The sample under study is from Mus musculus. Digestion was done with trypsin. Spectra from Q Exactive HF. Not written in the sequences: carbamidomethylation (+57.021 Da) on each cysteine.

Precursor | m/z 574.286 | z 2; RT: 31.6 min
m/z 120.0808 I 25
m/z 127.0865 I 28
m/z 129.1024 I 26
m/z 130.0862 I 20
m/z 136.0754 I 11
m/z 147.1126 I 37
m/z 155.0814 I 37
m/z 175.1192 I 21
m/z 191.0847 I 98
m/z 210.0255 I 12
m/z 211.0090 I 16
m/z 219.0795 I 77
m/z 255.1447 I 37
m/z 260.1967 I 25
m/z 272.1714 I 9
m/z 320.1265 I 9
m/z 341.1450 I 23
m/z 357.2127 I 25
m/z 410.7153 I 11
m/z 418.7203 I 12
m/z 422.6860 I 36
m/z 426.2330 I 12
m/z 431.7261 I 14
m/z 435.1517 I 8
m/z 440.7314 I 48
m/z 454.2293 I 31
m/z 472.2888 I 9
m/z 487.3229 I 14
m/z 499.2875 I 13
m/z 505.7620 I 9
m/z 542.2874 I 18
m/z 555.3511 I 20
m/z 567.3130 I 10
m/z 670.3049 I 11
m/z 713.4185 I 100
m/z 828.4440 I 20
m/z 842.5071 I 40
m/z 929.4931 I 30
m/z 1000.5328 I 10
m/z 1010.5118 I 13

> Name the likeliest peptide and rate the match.
M[Oxidation]ATDPENIIK, almost certain, 99%

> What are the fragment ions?
y1-H2O 129.1024
y1-NH3 130.0862
y1 147.1126
b2-CH4SO 155.0814
a2 191.0847
b2 219.0795
y2 260.1967
b3 320.1265
int. PEN 341.1450
y6++ 357.2127
b4 435.1517
int. PENI 454.2293
y4 487.3229
precursor-CH4SO++ 542.2874
int. PENII 567.3130
y6 713.4185
y7 828.4440
y8 929.4931
y9 1000.5328